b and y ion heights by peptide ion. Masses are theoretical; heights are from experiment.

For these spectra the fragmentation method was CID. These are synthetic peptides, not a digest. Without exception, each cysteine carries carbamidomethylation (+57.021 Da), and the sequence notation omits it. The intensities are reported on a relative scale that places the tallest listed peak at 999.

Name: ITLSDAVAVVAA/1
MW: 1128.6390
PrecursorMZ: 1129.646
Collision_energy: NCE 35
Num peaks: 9
529.334 20 y6
700.388 70 b7
771.425 160 b8
802.430 20 y9
870.493 629 b9
915.515 10 y10
969.562 979 b10
1016.562 10 y11
1040.599 999 b11

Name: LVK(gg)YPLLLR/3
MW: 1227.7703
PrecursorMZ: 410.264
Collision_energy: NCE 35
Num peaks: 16
201.147 20 y3 2+
213.160 30 b2
288.203 110 y2
306.216 230 y5 2+
309.684 30 b4 2+
358.211 130 b5 2+
387.747 30 y6 2+
401.287 999 y3
471.295 60 b7 2+
508.816 110 y7 2+
514.371 90 y4
558.350 70 y8 2+
611.424 30 y5
618.361 90 b4
715.414 20 b5
828.498 20 b6

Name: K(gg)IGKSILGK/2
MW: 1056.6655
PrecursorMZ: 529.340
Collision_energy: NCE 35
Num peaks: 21
204.134 160 y2
259.171 20 y5 2+
271.176 20 b4 2+
314.692 40 b5 2+
317.218 190 y3
356.229 240 b2
371.235 20 b6 2+
408.271 40 y8 2+
413.251 80 b3
427.777 30 b7 2+
430.302 40 y4
456.287 40 b8 2+
517.334 260 y5
541.346 30 b4
628.378 40 b5
645.429 60 y6
702.451 999 y7
741.462 190 b6
815.535 90 y8
854.546 390 b7
911.567 180 b8

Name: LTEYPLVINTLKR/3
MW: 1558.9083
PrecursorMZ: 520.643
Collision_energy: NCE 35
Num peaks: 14
152.111 10 y2 2+
215.139 140 b2
344.182 10 b3
372.740 20 y6 2+
422.274 20 y7 2+
478.816 30 y8 2+
507.245 30 b4
527.343 90 y9 2+
608.874 200 y10 2+
631.389 20 y5
673.396 999 y11 2+
723.919 430 y12 2+
744.473 20 y6
843.541 10 y7

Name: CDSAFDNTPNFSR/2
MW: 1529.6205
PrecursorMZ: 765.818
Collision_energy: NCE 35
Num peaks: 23
262.151 70 y2
276.065 70 b2
363.097 80 b3
409.219 70 y3
434.134 70 b4
523.262 60 y4
549.254 20 y9 2+
581.202 150 b5
620.315 999 y5
628.289 30 y11 2+
685.802 20 y12 2+
696.229 140 b6
721.363 310 y6
810.272 100 b7
835.406 240 y7
911.320 290 b8
950.433 470 y8
1097.501 370 y9
1122.416 30 b10
1168.538 110 y10
1255.570 130 y11
1269.484 80 b11
1356.516 30 b12

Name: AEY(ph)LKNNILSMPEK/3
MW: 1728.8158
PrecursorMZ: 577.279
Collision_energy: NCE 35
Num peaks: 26
201.087 70 b2
343.151 10 b5 2+
352.686 20 y6 2+
373.208 130 y3
400.173 10 b6 2+
444.117 80 b3
457.194 120 b7 2+
504.249 100 y4
513.736 310 b8 2+
523.271 20 y9 2+
557.201 160 b4
570.278 20 b9 2+
587.318 30 y10 2+
591.281 360 y5
613.794 30 b10 2+
643.860 100 y11 2+
679.315 10 b11 2+
685.296 30 b5
704.365 999 y6
765.375 410 y12 2+
792.362 20 b13 2+
799.339 30 b6
817.449 40 y7
829.897 50 y13 2+
913.382 80 b7
1026.466 40 b8

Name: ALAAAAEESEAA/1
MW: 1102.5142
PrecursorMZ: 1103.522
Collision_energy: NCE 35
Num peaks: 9
469.277 20 b6
598.320 40 b7
706.289 10 y7
727.362 160 b8
777.326 20 y8
814.394 100 b9
943.437 450 b10
1014.474 999 b11
1032.484 20 y11

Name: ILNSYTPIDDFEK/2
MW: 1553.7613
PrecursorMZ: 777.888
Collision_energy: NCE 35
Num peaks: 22
227.175 20 b2
341.218 50 b3
423.224 30 y3
428.250 50 b4
538.251 50 y4
564.266 20 y9 2+
591.314 200 b5
653.278 90 y5
664.804 190 y11 2+
692.361 190 b6
721.346 30 y12 2+
766.362 20 y6
863.415 759 y7
902.498 30 b8
964.462 999 y8
1017.525 30 b9
1127.526 230 y9
1132.552 30 b10
1214.558 180 y10
1279.620 10 b11
1328.600 220 y11
1408.663 20 b12

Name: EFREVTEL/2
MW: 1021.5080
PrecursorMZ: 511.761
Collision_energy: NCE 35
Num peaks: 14
261.145 103 y2
277.118 29 b2
281.635 15 b4 2+
362.192 220 y3
373.706 29 y6 2+
433.219 220 b3
446.214 999 b7 2+
447.240 250 y7 2+
461.261 59 y4
590.303 29 y5
661.330 191 b5
746.404 59 y6
762.378 220 b6
891.421 264 b7

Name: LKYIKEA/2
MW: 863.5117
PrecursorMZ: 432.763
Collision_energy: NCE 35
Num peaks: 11
219.098 10 y2
242.186 260 b2
347.193 120 y3
376.221 220 y6 2+
388.239 130 b6 2+
405.250 130 b3
460.277 100 y4
518.334 50 b4
623.340 999 y5
646.429 50 b5
751.435 40 y6

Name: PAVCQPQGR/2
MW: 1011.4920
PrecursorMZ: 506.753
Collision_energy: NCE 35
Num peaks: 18
169.097 300 b2
175.119 50 y1
232.140 90 y2
268.166 220 b3
360.199 30 y3
373.174 90 y6 2+
422.708 230 y7 2+
428.196 190 b4
457.252 999 y4
458.227 210 y8 2+
556.255 310 b5
585.310 420 y5
653.308 10 b6
745.341 989 y6
781.366 70 b7
838.388 80 b8
844.409 739 y7
915.447 180 y8

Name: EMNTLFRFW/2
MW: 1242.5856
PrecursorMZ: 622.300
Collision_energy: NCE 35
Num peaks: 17
205.097 120 y1
261.090 50 b2
352.166 270 y2
375.133 20 b3
476.181 50 b4
492.259 70 y7 2+
508.267 500 y3
520.255 60 b8 2+
557.779 10 y8 2+
589.265 240 b5
655.335 999 y4
736.333 50 b6
768.419 230 y5
869.467 80 y6
892.435 160 b7
983.510 130 y7
1039.503 180 b8

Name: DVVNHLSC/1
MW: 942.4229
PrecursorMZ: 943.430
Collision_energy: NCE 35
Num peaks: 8
428.214 10 b4
516.224 110 y4
565.273 430 b5
630.266 170 y5
678.357 999 b6
729.335 100 y6
765.389 519 b7
828.403 110 y7